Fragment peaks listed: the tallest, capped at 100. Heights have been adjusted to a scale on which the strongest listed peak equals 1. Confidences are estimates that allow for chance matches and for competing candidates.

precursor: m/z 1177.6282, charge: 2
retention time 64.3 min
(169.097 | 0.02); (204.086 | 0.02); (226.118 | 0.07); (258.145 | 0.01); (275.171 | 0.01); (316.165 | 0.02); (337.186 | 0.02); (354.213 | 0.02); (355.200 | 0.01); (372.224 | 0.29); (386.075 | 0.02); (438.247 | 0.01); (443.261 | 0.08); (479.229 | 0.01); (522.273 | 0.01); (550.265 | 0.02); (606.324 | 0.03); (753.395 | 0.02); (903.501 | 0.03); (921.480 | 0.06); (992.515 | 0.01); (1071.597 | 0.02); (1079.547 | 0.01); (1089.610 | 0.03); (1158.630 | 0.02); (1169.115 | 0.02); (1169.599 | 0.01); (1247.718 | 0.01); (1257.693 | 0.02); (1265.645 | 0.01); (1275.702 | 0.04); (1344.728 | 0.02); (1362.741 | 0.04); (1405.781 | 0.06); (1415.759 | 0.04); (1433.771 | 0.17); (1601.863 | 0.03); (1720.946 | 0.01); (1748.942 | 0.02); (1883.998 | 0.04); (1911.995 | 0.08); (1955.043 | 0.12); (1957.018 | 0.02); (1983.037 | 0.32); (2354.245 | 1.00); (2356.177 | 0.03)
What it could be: {"[Acetyl]-AAPRPSPAISVSVSAPAFYAPQK": "99%"}
PTMs: acetylation on the N-terminus
Molecular formula: C108H168N28O31
Share of listed intensity explained: 96%
Species: Homo sapiens
Neutral mass: 2353.242 Da
Fragment annotation: internal AP = 169.097, internal PQ = 226.118, y2-NH3 = 258.145, y2 = 275.171, internal PAF = 316.165, y3-H2O = 354.213, y3-NH3 = 355.200, y3 = 372.224, b4 = 438.247, y4 = 443.261, internal PAFY = 479.229, internal PAFYA = 550.265, y5 = 606.324, y6 = 753.395, b9 = 903.501, y8 = 921.480, y9 = 992.515, b11-H2O = 1071.597, y10 = 1079.547, b11 = 1089.610, b12-H2O = 1158.630, precursor-NH3++ = 1169.115, a13 = 1247.718, b13-H2O = 1257.693, y12 = 1265.645, b13 = 1275.702, b14-H2O = 1344.728, b14 = 1362.741, a15 = 1405.781, b15-H2O = 1415.759, b15 = 1433.771, b17 = 1601.863, a18 = 1720.946, b18 = 1748.942, a19 = 1883.998, b19 = 1911.995, a20 = 1955.043, b20 = 1983.037, precursor = 2354.245

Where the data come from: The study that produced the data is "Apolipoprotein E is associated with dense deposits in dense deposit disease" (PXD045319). The specimen is from Homo sapiens. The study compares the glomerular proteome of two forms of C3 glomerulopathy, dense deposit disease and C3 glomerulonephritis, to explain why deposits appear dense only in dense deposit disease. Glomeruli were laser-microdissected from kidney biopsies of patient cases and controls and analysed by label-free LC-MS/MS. Sample conditions: material: laser-microdissected glomeruli (FFPE kidney biopsy); clinical group: C3 glomerulonephritis. Proteolysis was carried out with trypsin.